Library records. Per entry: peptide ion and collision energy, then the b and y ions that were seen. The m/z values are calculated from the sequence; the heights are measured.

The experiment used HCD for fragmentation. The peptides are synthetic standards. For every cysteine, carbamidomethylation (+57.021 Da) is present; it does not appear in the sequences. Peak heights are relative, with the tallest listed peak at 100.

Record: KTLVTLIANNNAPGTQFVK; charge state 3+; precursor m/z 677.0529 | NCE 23
147.113	4	y1
197.128	2	y3++
230.150	1	b2
246.181	1	y2
385.263	1	b7++
388.719	34	y7++
393.250	2	y3
420.781	2	b8++
424.237	4	y8++
442.302	5	b4
477.803	1	b9++
481.259	1	y9++
521.308	2	y4
534.824	7	b10++
538.280	1	y10++
543.350	3	b5
591.846	23	b11++
627.364	45	b12++
630.820	3	y12++
656.434	8	b6
679.377	5	y6
743.904	1	y14++
769.518	15	b7
776.430	100	y7
840.555	8	b8
847.467	14	y8
892.489	1	b17++
954.598	4	b9
961.510	5	y9
1068.641	2	b10
1075.553	2	y10
1182.684	2	b11
1189.596	1	y11
1253.721	7	b12
1260.633	1	y12

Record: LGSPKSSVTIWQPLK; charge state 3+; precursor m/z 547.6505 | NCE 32
147.113	18	y1
171.113	13	b2
242.150	1	b5++
258.145	6	b3
260.197	7	y2
329.182	1	b7++
336.197	6	y5++
355.198	1	b4
357.250	100	y3
392.739	4	y6++
429.240	3	b9++
483.293	1	b5
485.308	11	y4
570.325	3	b6
643.877	3	y11++
657.357	18	b7
671.388	88	y5
692.403	18	y12++
735.919	4	y13++
756.425	31	b8
764.430	13	y14++
784.472	32	y6
857.473	26	b9
885.519	30	y7
970.557	9	b10
1071.620	1	y9
1158.652	7	y10

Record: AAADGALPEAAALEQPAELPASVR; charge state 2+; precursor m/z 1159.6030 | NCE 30
143.081	6	b2
175.119	11	y1
214.119	6	b3
274.187	3	y2
329.146	2	b4
361.219	7	y3
386.167	23	b5
432.257	3	y4
457.204	37	b6
529.309	79	y5
570.288	39	b7
642.393	31	y6
667.341	1	b8
771.436	9	y7
796.384	11	b9
842.473	5	y8
867.421	8	b10
874.963	17	y17++
931.505	3	y18++
938.458	7	b11
939.526	100	y9
1009.495	5	b12
1067.584	35	y10
1122.579	3	b13
1196.627	35	y11
1251.622	2	b14
1309.711	30	y12
1379.680	3	b15
1380.748	33	y13
1451.785	24	y14
1522.822	16	y15
1651.865	4	y16
1748.918	87	y17
1862.002	4	y18
1933.039	1	y19

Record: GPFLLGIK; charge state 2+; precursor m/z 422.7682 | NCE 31
147.113	78	y1
155.081	80	b2
260.197	38	y2
302.150	47	b3
317.218	65	y3
394.257	35	y7++
415.234	10	b4
430.302	78	y4
543.386	58	y5
690.455	100	y6

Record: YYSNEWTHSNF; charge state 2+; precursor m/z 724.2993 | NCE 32
166.086	39	y1
280.129	7	y2
327.134	60	b2
414.166	20	b3
504.220	99	y4
605.268	55	y5
657.251	10	b5
791.347	41	y6
920.390	16	y7
1034.433	23	y8
1121.465	100	y9
1284.528	22	y10

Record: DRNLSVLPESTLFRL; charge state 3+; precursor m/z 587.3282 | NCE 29
132.102	3	y1
288.203	3	y2
293.651	2	b5++
325.205	1	y5++
343.185	2	b6++
386.178	1	b3
399.727	3	b7++
435.271	14	y3
448.253	2	b8++
481.769	100	y8++
499.262	2	b4
512.775	1	b9++
538.311	7	y9++
548.355	10	y4
556.291	1	b10++
586.294	12	b5
587.845	5	y10++
649.403	10	y5
685.363	86	b6
736.435	34	y6
798.447	79	b7
814.941	1	b14++
865.478	14	y7
962.531	64	y8
1024.542	2	b9
1075.615	1	y9
1111.574	1	b10

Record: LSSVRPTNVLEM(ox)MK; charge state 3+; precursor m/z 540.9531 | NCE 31
147.113	17	y1
201.123	54	b2
278.153	5	y2
425.189	5	y3
554.231	10	y4
617.818	9	y10++
667.315	19	y5
710.868	65	y12++
754.384	100	y13++
855.468	15	b8
954.537	5	b9
1078.527	3	y9